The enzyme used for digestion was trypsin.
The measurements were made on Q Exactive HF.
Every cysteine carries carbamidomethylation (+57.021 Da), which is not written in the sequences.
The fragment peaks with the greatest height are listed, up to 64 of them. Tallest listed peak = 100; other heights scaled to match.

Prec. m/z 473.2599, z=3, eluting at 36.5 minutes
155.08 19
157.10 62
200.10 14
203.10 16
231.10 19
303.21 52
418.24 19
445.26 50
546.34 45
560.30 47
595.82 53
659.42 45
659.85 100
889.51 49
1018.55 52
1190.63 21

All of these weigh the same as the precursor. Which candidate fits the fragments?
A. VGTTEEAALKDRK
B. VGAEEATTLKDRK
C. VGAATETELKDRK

The peptide is VGAATETELKDRK (C). Ion types: b and y; matched: 6 for A, 8 for B and 12 for C.

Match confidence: 99%
Assigned peaks: 157.10 [b2], 200.10 [internal GAA], 203.10 [internal TE-CO], 231.10 [internal TE], 303.21 [y2], 418.24 [y3], 445.26 [y7^2+], 546.34 [y4], 560.30 [y9^2+], 595.82 [y10^2+], 659.42 [y5], 659.85 [y12^2+], 889.51 [y7], 1018.55 [y8], 1190.63 [y10]